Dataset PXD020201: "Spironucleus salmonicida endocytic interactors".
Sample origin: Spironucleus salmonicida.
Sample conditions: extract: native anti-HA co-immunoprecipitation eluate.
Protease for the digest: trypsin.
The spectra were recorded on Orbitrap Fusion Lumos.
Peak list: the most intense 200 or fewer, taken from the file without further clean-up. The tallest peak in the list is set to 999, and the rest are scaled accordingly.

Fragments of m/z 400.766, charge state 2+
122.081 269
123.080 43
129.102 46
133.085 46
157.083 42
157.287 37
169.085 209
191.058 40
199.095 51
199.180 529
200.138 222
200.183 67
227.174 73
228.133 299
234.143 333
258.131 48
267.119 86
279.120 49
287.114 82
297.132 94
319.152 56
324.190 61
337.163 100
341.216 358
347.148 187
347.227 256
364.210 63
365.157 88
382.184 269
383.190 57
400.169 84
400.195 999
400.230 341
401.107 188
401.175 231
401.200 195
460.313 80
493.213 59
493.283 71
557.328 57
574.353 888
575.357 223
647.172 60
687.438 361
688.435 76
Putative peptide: LINILSK
ID confidence: likely, 70%
Lower-ranked matches: LINIISK (long shot, 25%)
The sequence fits with Ile and with Leu.
Neutral mass: 799.517 Da
Peak labels for the leading candidate: 234.14 is y2, 347.23 is y3, 460.31 is y4, 574.35 is y5, 687.44 is y6, 227.17 is b2, 341.22 is b3, 129.10 is y1-H2O, 557.33 is y5-NH3, 324.19 is b3-NH3, 199.18 is a2, 200.14 is internal-IN-CO, 228.13 is internal-IN, 200.18 is a2 isotope, 575.36 is y5 isotope